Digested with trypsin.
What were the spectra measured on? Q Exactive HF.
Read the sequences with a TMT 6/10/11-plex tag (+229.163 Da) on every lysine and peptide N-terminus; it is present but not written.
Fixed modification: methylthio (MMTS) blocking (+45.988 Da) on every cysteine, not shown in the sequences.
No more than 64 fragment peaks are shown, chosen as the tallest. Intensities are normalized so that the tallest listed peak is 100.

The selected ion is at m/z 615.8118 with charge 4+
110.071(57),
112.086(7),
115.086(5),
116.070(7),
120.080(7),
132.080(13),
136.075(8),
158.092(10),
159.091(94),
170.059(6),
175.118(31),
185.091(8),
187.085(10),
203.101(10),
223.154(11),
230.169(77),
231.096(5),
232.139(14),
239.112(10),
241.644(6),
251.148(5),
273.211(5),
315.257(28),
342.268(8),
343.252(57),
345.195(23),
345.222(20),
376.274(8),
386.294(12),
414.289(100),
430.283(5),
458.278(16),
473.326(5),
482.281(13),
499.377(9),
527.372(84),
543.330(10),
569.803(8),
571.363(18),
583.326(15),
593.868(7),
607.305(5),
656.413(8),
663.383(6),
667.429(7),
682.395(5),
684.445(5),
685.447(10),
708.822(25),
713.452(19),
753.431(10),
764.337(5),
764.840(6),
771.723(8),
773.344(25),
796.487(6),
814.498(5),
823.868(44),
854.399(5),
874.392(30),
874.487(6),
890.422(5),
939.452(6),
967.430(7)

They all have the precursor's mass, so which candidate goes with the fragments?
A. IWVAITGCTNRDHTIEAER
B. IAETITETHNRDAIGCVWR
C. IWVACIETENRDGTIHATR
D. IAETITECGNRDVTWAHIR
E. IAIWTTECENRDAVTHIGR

IAIWTTECENRDAVTHIGR (E). Tally of matched b and y ions: 2 for A, 4 for B, 2 for C, 4 for D and 21 for E.

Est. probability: 99%
Fragment assignments: [(414.289, "b2"), (159.091, "imm(W)"), (527.372, "b3"), (230.169, "whole tag"), (343.252, "b1"), (110.071, "imm(H)"), (823.868, "y14^2"), (175.118, "y1"), (874.392, "y15^2"), (315.257, "a1"), (708.822, "y12^2"), (773.344, "y13^2"), (345.222, "y3"), (713.452, "b4"), (583.326, "y5"), (232.139, "y2"), (482.281, "y4"), (386.294, "a2"), (223.154, "int. HI-28"), (203.101, "int. TT"), (239.112, "int. TH"), (158.092, "y1-17"), (753.431, "y7"), (499.377, "a3"), (569.803, "y10^2"), (185.091, "int. TT-18"), (967.430, "y16^2"), (112.086, "imm(R-17)"), (764.840, "y13-18^2 M+1"), (796.487, "b5-18"), (241.644, "y4^2"), (939.452, "b14^2"), (251.148, "int. HI"), (231.096, "int. TE"), (814.498, "b5"), (854.399, "b12^2"), (764.337, "y13-18^2"), (682.395, "y6")]
Apparently also in the isolation window: VVDLM(ox)AYM(ox)ASKE [z=3] - b3 543.330, b4 656.413, y4 663.383, b6 874.487